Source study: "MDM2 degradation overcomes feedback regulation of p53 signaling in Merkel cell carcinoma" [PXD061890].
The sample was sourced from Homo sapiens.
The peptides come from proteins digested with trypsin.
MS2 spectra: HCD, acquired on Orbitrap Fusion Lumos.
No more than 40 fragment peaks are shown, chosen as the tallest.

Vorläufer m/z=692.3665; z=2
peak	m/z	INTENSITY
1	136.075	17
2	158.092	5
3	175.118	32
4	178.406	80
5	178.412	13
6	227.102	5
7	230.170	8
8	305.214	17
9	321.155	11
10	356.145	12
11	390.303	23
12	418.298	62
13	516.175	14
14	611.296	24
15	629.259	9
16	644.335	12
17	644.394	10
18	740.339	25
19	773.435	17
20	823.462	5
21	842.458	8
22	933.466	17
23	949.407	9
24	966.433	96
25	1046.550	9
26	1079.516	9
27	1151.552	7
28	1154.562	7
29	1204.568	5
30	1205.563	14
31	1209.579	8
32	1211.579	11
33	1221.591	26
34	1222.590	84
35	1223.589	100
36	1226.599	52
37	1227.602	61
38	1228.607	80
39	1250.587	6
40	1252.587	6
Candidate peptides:
1. [+304.2071]-LPEEC[+57.0215]IYR - 99%
Chemical formula: C55[13C]7H99N13[15N]2O18S | Precursor error: -0.3 ppm | From protein: Mediator of RNA polymerase II transcription subunit 13 (MED13, Q9UHV7) | Position in protein: 933-940 | Neutral mass: 1382.718 Da
What each peak is:
136.075: immonium Y
158.092: y1-NH3
175.118: y1
305.214: cleaved tag
321.155: y2-NH3
356.145: int. PEE
390.303: a1
418.298: b1
516.175: int. PEEC[+57.0215]
611.296: y4
629.259: int. PEEC[+57.0215]I
644.394: b3
740.339: y5
773.435: b4
933.466: b5
949.407: y7-NH3
966.433: y7
1046.550: b6